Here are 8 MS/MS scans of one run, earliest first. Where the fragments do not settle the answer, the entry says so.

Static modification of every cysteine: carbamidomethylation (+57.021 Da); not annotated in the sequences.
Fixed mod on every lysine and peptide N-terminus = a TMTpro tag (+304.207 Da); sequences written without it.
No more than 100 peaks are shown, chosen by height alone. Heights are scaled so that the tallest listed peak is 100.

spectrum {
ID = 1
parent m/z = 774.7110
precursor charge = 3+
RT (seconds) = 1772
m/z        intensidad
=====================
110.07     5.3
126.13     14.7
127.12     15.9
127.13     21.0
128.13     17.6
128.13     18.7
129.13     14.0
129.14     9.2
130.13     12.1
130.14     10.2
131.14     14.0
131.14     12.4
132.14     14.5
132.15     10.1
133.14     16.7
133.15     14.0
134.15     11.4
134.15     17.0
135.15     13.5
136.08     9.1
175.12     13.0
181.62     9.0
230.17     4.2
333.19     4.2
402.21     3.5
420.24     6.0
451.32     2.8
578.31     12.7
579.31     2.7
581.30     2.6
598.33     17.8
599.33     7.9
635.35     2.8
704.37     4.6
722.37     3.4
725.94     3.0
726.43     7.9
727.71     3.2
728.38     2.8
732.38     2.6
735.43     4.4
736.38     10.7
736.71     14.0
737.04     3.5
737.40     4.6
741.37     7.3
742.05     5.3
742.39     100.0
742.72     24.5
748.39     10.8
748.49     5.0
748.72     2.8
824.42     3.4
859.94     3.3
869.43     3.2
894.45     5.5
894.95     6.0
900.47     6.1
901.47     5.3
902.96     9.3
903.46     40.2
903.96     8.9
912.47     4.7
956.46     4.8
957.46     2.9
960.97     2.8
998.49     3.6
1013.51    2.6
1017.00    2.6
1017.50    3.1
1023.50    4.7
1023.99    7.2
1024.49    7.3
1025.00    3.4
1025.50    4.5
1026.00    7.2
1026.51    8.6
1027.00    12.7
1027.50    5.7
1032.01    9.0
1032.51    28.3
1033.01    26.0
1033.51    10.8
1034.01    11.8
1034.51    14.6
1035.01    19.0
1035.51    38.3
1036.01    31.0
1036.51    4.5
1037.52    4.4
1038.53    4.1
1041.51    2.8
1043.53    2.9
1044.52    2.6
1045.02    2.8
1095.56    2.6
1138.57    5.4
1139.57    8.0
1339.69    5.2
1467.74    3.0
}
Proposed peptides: {"DSAYQSITHYRPVS(+79.97)ASR": "99%"}
Protein match: Emerin (EMD, P50402)
Peak annotations: y(13)-H3PO4^2 (742.39) | b(13)-NH3^2 (903.46) | tag reporter (127.13) | tag reporter (128.13) | y(6)-H3PO4 (598.33) | tag reporter (128.13) | tag reporter (134.15) | tag reporter (133.14) | tag reporter (127.12) | tag reporter (126.13) | tag reporter (132.14) | tag reporter (129.13) | tag reporter (133.15) | tag reporter (131.14) | tag reporter (135.15) | y(1) (175.12) | b(3) (578.31) | tag reporter (131.14) | tag reporter (130.13) | tag reporter (134.15) | tag reporter (130.14) | tag reporter (132.15) | tag reporter (129.14) | imm. Y (136.08) | b(13)-NH3^2 M+1 (903.96) | y(6)-H3PO4 M+1 (599.33) | b(4) (741.37) | b(1) (420.24) | imm. H (110.07) | p-H3PO4^3 (742.05) | b(6) (956.46) | y(3) (333.19) | y(4)-H3PO4 (402.21) | b(5) (869.43) | b(6) M+1 (957.46) | b(3) M+1 (579.31)

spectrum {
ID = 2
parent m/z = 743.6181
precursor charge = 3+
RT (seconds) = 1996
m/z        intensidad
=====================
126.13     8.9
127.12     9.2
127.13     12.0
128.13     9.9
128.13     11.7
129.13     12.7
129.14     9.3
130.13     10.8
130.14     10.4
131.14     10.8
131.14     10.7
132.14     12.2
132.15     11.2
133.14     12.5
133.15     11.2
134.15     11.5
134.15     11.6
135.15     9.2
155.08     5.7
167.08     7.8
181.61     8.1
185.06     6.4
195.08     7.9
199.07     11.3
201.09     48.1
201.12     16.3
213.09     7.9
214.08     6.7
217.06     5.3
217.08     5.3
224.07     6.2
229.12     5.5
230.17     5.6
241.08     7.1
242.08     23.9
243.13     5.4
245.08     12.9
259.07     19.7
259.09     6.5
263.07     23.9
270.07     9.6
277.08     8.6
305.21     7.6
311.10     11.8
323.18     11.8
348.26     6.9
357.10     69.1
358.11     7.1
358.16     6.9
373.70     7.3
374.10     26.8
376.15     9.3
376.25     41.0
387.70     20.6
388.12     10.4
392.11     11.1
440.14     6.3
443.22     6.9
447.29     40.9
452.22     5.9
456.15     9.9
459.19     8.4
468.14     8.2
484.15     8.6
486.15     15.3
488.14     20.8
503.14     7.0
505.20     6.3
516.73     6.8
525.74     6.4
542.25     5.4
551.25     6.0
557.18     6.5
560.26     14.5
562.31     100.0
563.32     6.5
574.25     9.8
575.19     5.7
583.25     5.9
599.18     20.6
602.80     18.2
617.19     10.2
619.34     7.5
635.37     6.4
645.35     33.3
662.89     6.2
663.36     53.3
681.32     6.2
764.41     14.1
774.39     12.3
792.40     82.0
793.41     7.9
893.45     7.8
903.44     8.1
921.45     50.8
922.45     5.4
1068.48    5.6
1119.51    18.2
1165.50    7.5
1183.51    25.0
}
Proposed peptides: {"AADTEEM(+15.99)DIEMDS(+79.97)GDEA": "99%"}
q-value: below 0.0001
Protein match: Methyl-CpG-binding domain protein 2 (MBD2, Q9UBB5)
Peak annotations: b(3) (562.31) | b(5) (792.40) | b(4) (663.36) | b(6) (921.45) | y(2)-H2O (201.09) | b(1) (376.25) | b(2) (447.29) | b(4)-H2O (645.35) | internal EM(+15.99)D-H2O (374.10) | b(8) (1183.51) | internal M(+15.99)D (263.07) | internal EM(+15.99)-H2O (259.07) | b(8)-CH4SO (1119.51) | internal DI-CO (201.12) | a(5) (764.41) | internal DE (245.08) | tag reporter (129.13) | tag reporter (133.14) | b(5)-H2O (774.39) | tag reporter (132.14) | tag reporter (127.13) | tag reporter (128.13) | tag reporter (134.15) | tag reporter (134.15) | internal DT-H2O (199.07) | tag reporter (133.15) | tag reporter (132.15) | internal EM(+15.99)D (392.11) | tag reporter (130.13) | tag reporter (131.14) | tag reporter (131.14) | tag reporter (130.14) | tag reporter (128.13) | tag reporter (129.14) | internal M(+15.99)DI (376.15) | tag reporter (127.12) | tag reporter (135.15) | tag reporter (126.13) | internal EM(+15.99) (277.08) | b(6)-H2O (903.44) | b(5) M+1 (793.41) | a(6) (893.45) | whole tag (305.21) | b(8)-H2O (1165.50) | internal EE-H2O (241.08) | a(1) (348.26) | internal DIE (358.16) | internal EE (259.09) | b(3) M+1 (563.32) | a(4) (635.37) | internal EM(+15.99)DI (505.20) | y(6)-H3PO4 (575.19) | b(7) (1068.48) | internal DI (229.12) | b(6) M+1 (922.45) | internal IE (243.13) | internal DT (217.08)

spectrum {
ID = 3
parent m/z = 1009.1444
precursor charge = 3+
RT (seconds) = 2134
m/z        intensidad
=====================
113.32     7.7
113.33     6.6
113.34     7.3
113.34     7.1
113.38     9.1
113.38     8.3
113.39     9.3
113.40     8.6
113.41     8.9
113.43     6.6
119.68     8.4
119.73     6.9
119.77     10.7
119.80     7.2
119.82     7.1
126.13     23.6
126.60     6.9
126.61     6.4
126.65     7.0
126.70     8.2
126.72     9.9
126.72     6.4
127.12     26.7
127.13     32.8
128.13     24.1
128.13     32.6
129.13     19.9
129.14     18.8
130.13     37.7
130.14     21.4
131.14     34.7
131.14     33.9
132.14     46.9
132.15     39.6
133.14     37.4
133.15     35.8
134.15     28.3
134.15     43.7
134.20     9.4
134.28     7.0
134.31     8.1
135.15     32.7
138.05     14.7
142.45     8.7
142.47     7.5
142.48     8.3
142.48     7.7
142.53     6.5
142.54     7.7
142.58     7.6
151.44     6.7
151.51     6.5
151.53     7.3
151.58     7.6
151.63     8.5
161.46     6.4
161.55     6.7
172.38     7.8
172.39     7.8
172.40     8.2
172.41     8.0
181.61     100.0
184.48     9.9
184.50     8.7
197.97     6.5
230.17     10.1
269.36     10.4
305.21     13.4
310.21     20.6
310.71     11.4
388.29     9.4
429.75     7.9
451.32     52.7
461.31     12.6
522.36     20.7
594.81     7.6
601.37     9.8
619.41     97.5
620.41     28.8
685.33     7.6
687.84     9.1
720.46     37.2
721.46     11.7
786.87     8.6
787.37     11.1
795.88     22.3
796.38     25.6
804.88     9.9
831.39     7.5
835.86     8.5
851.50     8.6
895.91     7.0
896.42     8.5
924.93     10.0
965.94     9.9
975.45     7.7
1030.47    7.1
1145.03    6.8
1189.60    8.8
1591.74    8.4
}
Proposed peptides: {"RAS(+79.97)WASENGETDAEGTQMTPAK": "80%", "RASWAS(+79.97)ENGETDAEGTQMTPAK": "15%"}
The site of the modification is ambiguous.
Protein match: General transcription factor 3C polypeptide 1 (GTF3C1, Q12789)
Peak annotations (top candidate): y(3) (619.41) | y(1) (451.32) | tag reporter (132.14) | tag reporter (134.15) | tag reporter (132.15) | tag reporter (130.13) | tag reporter (133.14) | y(4) (720.46) | tag reporter (133.15) | tag reporter (131.14) | tag reporter (131.14) | tag reporter (127.13) | tag reporter (135.15) | tag reporter (128.13) | y(3) M+1 (620.41) | tag reporter (134.15) | tag reporter (127.12) | b(12)-H3PO4^2 M+1 (796.38) | tag reporter (128.13) | tag reporter (126.13) | b(12)-H3PO4^2 (795.88) | tag reporter (130.14) | y(2) (522.36) | y(3)^2 (310.21) | tag reporter (129.13) | tag reporter (129.14) | whole tag (305.21) | b(1) (461.31) | y(4) M+1 (721.46) | y(3)^2 M+1 (310.71) | b(3)-H3PO4 (601.37) | b(10)-H3PO4^2 (687.84) | y(5) (851.50) | b(14)-H3PO4^2 M+1 (896.42) | b(12)-H2O^2 (835.86) | b(5)-H3PO4^2 (429.75) | b(8)-H3PO4^2 (594.81) | b(13)-H3PO4^2 (831.39) | b(14)-H3PO4^2 (895.91)

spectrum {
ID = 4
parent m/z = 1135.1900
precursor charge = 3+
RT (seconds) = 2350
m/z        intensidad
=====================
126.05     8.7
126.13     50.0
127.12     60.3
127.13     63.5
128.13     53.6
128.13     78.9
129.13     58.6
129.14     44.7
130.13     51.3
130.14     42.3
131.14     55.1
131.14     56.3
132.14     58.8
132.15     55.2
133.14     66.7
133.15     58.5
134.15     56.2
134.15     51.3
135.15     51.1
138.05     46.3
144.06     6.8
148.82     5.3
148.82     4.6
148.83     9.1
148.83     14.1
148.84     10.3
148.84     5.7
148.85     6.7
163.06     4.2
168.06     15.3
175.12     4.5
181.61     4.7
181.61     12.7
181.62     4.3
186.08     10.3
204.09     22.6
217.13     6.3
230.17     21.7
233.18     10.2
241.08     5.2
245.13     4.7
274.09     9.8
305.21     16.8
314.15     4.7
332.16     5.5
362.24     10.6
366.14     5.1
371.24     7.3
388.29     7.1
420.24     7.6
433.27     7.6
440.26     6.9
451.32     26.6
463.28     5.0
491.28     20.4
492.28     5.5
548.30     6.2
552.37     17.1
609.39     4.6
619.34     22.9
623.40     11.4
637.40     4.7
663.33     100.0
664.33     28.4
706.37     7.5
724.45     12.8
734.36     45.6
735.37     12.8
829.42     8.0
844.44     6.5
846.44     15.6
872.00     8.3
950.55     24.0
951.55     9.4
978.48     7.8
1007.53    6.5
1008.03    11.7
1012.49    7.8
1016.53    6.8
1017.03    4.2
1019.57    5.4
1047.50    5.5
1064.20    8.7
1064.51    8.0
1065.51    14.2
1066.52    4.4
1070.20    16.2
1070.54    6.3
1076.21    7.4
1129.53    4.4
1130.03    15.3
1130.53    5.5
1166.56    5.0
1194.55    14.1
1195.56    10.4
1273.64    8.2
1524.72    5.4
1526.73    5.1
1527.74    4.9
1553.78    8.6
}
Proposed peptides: {"GEGDAPFSEPGTTSTQRPS(+79.97)S(+79.97)PETATK": "40%", "GEGDAPFSEPGTTS(+79.97)TQRPSS(+79.97)PETATK": "15%", "GEGDAPFSEPGT(+79.97)TSTQRPSS(+79.97)PETATK": "10%", "GEGDAPFSEPGTT(+79.97)STQRPSS(+79.97)PETATK": "10%"}
The site of the modification is ambiguous.
Peak annotations (top candidate): b(4) (663.33) | tag reporter (128.13) | tag reporter (133.14) | tag reporter (127.13) | tag reporter (127.12) | tag reporter (132.14) | tag reporter (129.13) | tag reporter (133.15) | tag reporter (131.14) | tag reporter (134.15) | tag reporter (132.15) | tag reporter (131.14) | tag reporter (128.13) | tag reporter (134.15) | tag reporter (130.13) | tag reporter (135.15) | tag reporter (126.13) | b(5) (734.36) | tag reporter (129.14) | tag reporter (130.14) | b(4) M+1 (664.33) | y(1) (451.32) | y(6) (950.55) | b(2) (491.28) | y(2) (552.37) | whole tag (305.21) | b(8) (1065.51) | b(9) (1194.55) | y(4) (724.45) | b(5) M+1 (735.37) | y(3) (623.40) | b(1) (362.24) | b(9) M+1 (1195.56) | y(6) M+1 (951.55) | b(7) (978.48) | a(5) (706.37) | b(3) (548.30) | b(8)-H2O (1047.50) | b(2) M+1 (492.28) | internal PFS (332.16) | y(7)-H3PO4 (1019.57) | a(2) (463.28) | a(9) (1166.56) | internal PFS-H2O (314.15) | b(8) M+1 (1066.52)

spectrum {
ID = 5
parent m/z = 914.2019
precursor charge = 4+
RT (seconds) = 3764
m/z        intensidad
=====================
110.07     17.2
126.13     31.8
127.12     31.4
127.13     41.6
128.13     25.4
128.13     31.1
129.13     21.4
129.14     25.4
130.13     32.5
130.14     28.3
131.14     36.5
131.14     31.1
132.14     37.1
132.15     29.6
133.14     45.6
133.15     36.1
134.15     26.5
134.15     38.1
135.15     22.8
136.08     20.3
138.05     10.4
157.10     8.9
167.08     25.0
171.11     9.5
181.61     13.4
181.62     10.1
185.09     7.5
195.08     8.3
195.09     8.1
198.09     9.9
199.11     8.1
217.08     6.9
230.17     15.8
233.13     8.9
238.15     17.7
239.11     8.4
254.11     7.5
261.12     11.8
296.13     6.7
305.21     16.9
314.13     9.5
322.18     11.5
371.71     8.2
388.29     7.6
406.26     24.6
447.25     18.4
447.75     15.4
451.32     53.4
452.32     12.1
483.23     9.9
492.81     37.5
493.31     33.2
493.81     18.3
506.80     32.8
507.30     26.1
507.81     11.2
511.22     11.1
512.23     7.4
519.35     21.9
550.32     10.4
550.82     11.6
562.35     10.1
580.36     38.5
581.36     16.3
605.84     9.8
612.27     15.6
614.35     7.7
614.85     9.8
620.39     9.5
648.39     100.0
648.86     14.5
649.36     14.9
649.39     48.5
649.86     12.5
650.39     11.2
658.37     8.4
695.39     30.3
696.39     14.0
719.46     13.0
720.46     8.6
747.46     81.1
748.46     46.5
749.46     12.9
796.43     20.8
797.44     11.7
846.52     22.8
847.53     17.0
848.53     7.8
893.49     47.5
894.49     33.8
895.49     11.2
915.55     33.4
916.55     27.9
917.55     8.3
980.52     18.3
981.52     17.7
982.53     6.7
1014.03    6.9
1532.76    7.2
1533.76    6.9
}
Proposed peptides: {"TLEVVS(+79.97)PSQSVTGSAGHTPYYQSPTDEK": "90%"}
Protein match: Microtubule-associated protein 1B (MAP1B, P46821)
Peak annotations: b(3) (648.39) | b(4) (747.46) | y(1) (451.32) | b(3) M+1 (649.39) | y(5) (893.49) | b(4) M+1 (748.46) | tag reporter (133.14) | tag reporter (127.13) | y(2) (580.36) | tag reporter (134.15) | tag reporter (132.14) | tag reporter (131.14) | tag reporter (133.15) | y(5) M+1 (894.49) | tag reporter (130.13) | tag reporter (126.13) | tag reporter (127.12) | tag reporter (128.13) | tag reporter (131.14) | y(3) (695.39) | tag reporter (132.15) | tag reporter (130.14) | tag reporter (134.15) | tag reporter (129.14) | tag reporter (128.13) | internal PS-H2O (167.08) | b(1) (406.26) | tag reporter (135.15) | b(5) (846.52) | b(2) (519.35) | tag reporter (129.13) | y(4) (796.43) | imm. Y (136.08) | y(5)^2 (447.25) | y(6) (980.52) | y(6) M+1 (981.52) | imm. H (110.07) | b(5) M+1 (847.53) | whole tag (305.21) | y(2) M+1 (581.36) | y(5)^2 M+1 (447.75) | y(3) M+1 (696.39) | a(4) (719.46) | b(4) M+2 (749.46) | y(1) M+1 (452.32) | internal PY (261.12) | y(4) M+1 (797.44) | y(5) M+2 (895.49) | b(3) M+2 (650.39) | y(2)-H2O (562.35) | internal TP-CO (171.11) | internal PTD (314.13) | a(3) (620.39) | internal PY-CO (233.13) | internal PS-CO (157.10) | a(4) M+1 (720.46) | internal HT (239.11) | internal TP (199.11) | internal GH (195.09) | b(5) M+2 (848.53) | internal PS (185.09) | internal TD (217.08) | internal GHT (296.13) | y(6) M+2 (982.53)

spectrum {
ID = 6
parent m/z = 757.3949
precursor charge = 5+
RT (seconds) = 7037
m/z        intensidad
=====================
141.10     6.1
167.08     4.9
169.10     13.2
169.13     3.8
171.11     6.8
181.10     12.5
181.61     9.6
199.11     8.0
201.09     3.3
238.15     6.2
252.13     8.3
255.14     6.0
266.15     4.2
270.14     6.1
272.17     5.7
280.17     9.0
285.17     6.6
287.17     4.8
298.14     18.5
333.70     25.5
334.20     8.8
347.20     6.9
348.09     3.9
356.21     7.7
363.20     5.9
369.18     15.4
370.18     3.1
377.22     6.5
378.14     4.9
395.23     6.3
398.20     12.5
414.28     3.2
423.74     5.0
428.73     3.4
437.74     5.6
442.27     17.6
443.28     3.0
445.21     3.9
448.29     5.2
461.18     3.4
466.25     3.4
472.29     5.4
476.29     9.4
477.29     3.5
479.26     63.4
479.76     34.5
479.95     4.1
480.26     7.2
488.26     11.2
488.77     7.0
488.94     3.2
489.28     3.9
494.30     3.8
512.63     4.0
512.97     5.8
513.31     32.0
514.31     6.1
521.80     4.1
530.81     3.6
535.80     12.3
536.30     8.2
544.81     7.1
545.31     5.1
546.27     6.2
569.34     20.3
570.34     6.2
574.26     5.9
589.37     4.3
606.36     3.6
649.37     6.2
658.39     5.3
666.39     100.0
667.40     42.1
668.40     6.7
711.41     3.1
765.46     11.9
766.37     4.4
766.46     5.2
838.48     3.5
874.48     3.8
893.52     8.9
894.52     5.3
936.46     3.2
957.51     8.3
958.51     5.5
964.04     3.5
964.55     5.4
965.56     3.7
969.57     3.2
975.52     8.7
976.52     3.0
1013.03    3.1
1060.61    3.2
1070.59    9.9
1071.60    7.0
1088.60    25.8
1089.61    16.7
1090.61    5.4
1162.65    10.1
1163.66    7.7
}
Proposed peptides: {"HAPTYTIPLS(+79.97)PVLS(+79.97)PTLPAEAPTAQVPPSLPR": "85%", "HAPTYTIPLS(+79.97)PVLSPT(+79.97)LPAEAPTAQVPPSLPR": "15%"}
The site of the modification is ambiguous.
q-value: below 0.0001
Protein match: mRNA-decapping enzyme 1A (DCP1A, Q9NPI6)
Peak annotations (top candidate): y(6) (666.39) | b(6)-H2O^2 (479.26) | y(6) M+1 (667.40) | b(6)-H2O^2 M+1 (479.76) | b(2) (513.31) | b(7) (1088.60) | y(6)^2 (333.70) | y(5) (569.34) | internal PAE (298.14) | b(1) (442.27) | b(7) M+1 (1089.61) | internal PAEA (369.18) | internal AP (169.10) | internal PTAQ (398.20) | internal PT-H2O (181.10) | b(7)-H2O^2 (535.80) | y(7) (765.46) | b(6)^2 (488.26) | y(11) (1162.65) | b(7)-H2O (1070.59) | y(8) (893.52) | y(6)^2 M+1 (334.20) | b(6) (975.52) | internal APT-H2O (252.13) | b(6)-H2O (957.51) | b(7)-H2O^2 M+1 (536.30) | internal PT (199.11) | y(11) M+1 (1163.66) | b(4)^2 (356.21) | b(6)-H2O^2 M+2 (480.26) | b(7)^2 (544.81) | b(6)^2 M+1 (488.77) | b(7)-H2O M+1 (1071.60) | b(4)-H2O^2 (347.20) | internal PT-CO (171.11) | y(6) M+2 (668.40) | y(5)^2 (285.17) | internal PPSL (395.23) | y(5) M+1 (570.34) | y(6)-NH3 (649.37) | internal APT (270.14) | internal AP-CO (141.10) | b(2) M+1 (514.31) | y(2)-NH3 (255.14) | internal PLS(+79.97)PV (574.26) | y(2) (272.17) | b(5)^2 (437.74) | b(6)-H2O M+1 (958.51) | y(4) (472.29) | y(9) (964.55) | b(7) M+2 (1090.61) | y(8) M+1 (894.52) | y(7) M+1 (766.46) | b(7)^2 M+1 (545.31) | internal PLS(+79.97) (378.14) | b(5) (874.48) | y(9) M+1 (965.56) | b(5)-H2O^2 (428.73) | internal AE (201.09) | a(1) (414.28) | a(7) (1060.61) | b(4) (711.41) | internal PAEA M+1 (370.18) | b(6) M+1 (976.52) | b(1) M+1 (443.28)

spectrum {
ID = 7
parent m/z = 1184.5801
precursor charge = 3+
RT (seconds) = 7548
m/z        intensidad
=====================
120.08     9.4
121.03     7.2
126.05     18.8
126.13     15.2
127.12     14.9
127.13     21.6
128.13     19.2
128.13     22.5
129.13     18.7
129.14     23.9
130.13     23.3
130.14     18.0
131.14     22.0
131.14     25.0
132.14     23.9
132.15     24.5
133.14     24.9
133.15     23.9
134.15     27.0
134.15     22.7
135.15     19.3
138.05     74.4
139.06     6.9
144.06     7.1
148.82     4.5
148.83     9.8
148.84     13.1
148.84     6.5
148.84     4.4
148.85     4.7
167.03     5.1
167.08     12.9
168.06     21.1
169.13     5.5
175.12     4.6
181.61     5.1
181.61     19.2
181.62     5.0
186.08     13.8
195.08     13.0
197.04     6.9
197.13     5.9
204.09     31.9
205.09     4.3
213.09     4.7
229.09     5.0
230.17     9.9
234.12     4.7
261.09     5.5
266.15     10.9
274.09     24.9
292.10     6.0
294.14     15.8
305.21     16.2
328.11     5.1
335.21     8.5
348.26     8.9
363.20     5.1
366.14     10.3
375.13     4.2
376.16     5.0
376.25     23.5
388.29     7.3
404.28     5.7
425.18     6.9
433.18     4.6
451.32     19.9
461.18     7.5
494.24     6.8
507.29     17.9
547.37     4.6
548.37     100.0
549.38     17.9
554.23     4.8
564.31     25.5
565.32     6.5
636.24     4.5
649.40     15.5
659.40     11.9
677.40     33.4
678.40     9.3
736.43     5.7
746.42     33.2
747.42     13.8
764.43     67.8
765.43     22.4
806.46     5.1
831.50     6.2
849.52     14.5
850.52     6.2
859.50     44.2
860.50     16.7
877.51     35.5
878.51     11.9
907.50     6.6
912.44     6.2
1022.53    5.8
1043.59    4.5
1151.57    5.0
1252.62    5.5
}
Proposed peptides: {"AMGISIPS(+79.97)PVMENNFVDLTEDTEEPK": "99%"}
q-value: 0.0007
Protein match: Bromodomain-containing protein 7 (BRD7, Q9NPI1)
Peak annotations: y(2) (548.37) | b(5) (764.43) | b(6)-H2O (859.50) | b(6) (877.51) | b(4) (677.40) | b(5)-H2O (746.42) | tag reporter (134.15) | b(3) (564.31) | tag reporter (131.14) | tag reporter (133.14) | tag reporter (132.15) | tag reporter (129.14) | tag reporter (133.15) | tag reporter (132.14) | b(1) (376.25) | tag reporter (130.13) | tag reporter (134.15) | tag reporter (128.13) | b(5) M+1 (765.43) | tag reporter (131.14) | tag reporter (127.13) | y(1) (451.32) | tag reporter (135.15) | tag reporter (128.13) | tag reporter (129.13) | tag reporter (130.14) | b(2) (507.29) | y(2) M+1 (549.38) | b(6)-H2O M+1 (860.50) | whole tag (305.21) | a(4) (649.40) | tag reporter (126.13) | tag reporter (127.12) | a(6) (849.52) | b(5)-H2O M+1 (747.42) | b(6) M+1 (878.51) | y(3)-H2O (659.40) | imm. F (120.08) | b(4) M+1 (678.40) | a(1) (348.26) | internal PS(+79.97)PV (461.18) | y(5) (907.50) | b(3) M+1 (565.32) | y(13)-NH3^2 (912.44) | a(6) M+1 (850.52) | internal PV (197.13) | y(6) (1022.53) | a(5) (736.43) | internal PV-CO (169.13) | internal ME (261.09) | y(8) (1252.62) | y(4) (806.46) | internal NNF (376.16) | internal NN (229.09) | y(7) (1151.57) | b(8)-H3PO4 (1043.59) | internal MEN (375.13)

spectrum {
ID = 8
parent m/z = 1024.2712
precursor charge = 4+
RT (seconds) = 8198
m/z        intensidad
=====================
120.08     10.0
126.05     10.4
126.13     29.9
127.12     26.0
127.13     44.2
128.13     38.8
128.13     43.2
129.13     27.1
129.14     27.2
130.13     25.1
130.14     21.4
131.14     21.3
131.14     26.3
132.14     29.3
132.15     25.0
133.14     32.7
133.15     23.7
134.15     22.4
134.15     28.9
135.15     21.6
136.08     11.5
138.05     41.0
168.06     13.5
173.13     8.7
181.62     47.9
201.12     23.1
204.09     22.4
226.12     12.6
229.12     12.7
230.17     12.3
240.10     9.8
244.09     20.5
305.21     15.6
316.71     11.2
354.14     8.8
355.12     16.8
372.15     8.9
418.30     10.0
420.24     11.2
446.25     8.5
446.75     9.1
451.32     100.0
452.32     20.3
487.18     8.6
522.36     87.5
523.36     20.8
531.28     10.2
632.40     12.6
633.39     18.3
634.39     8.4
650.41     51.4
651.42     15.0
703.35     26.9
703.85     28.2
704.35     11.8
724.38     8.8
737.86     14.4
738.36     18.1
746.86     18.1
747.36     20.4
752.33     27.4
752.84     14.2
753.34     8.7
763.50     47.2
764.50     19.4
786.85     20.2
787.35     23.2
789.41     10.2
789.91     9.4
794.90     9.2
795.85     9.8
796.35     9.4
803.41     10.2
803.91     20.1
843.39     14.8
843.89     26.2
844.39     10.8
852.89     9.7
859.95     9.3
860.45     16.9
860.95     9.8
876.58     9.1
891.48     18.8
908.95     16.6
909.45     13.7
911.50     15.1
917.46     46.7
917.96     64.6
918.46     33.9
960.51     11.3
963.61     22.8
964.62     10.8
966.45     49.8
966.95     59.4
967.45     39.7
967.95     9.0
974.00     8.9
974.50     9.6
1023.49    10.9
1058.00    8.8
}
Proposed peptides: {"DRLSDS(+79.97)TTGADSLLDISSEADQQDLLSLLQAK": "90%", "DRLSDST(+79.97)TGADSLLDISSEADQQDLLSLLQAK": "5%"}
The site of the modification is ambiguous.
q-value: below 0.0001
Protein match: Ankycorbin (RAI14, Q9P0K7)
Peak annotations (top candidate): y(1) (451.32) | y(2) (522.36) | b(15)-H3PO4^2 M+1 (917.96) | b(15)^2 M+1 (966.95) | y(3) (650.41) | b(15)^2 (966.45) | y(4) (763.50) | b(15)-H3PO4^2 (917.46) | tag reporter (127.13) | tag reporter (128.13) | b(15)^2 M+2 (967.45) | tag reporter (128.13) | b(15)-H3PO4^2 M+2 (918.46) | tag reporter (133.14) | tag reporter (126.13) | tag reporter (132.14) | tag reporter (134.15) | b(11)-H3PO4^2 M+1 (703.85) | b(11)^2 (752.33) | tag reporter (129.14) | tag reporter (129.13) | b(11)-H3PO4^2 (703.35) | tag reporter (131.14) | b(13)-H2O^2 M+1 (843.89) | tag reporter (127.12) | tag reporter (130.13) | tag reporter (132.15) | tag reporter (133.15) | b(12)-H2O^2 M+1 (787.35) | internal LS (201.12) | y(6) (963.61) | tag reporter (134.15) | tag reporter (135.15) | tag reporter (130.14) | tag reporter (131.14) | y(2) M+1 (523.36) | internal DQ (244.09) | b(12)-H3PO4^2 M+1 (747.36) | y(1) M+1 (452.32) | b(12)-H2O^2 (786.85) | y(4) M+1 (764.50) | b(5) (891.48) | y(3)-NH3 (633.39) | b(12)-H3PO4^2 (746.86) | b(14)-H3PO4^2 M+1 (860.45) | whole tag (305.21) | y(3) M+1 (651.42) | b(13)-H2O^2 (843.39) | b(11)^2 M+1 (752.84) | internal LD (229.12) | y(3)-H2O (632.40) | b(11)-H3PO4^2 M+2 (704.35) | b(6)-H3PO4 (960.51) | b(1) (420.24) | b(13)-H2O^2 M+2 (844.39) | y(6) M+1 (964.62) | b(13)-H3PO4^2 (803.41) | b(7)-H3PO4^2 (531.28) | b(12)^2 (795.85) | b(14)-H3PO4^2 M+2 (860.95) | b(16)-H3PO4^2 M+1 (974.50) | b(12)^2 M+1 (796.35) | b(14)-H3PO4^2 (859.95) | b(5)^2 M+1 (446.75) | y(5) (876.58) | b(15)^2 M+3 (967.95) | b(16)-H3PO4^2 (974.00) | internal DQQ (372.15) | b(17)-NH3^2 (1058.00) | b(11)^2 M+2 (753.34) | internal LS-CO (173.13) | internal DQQD (487.18) | b(5)^2 (446.25) | y(3)-NH3 M+1 (634.39)

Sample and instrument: Organism(s): Homo sapiens. The enzyme used for digestion was trypsin. Instrument: Orbitrap Eclipse (fragmentation by HCD).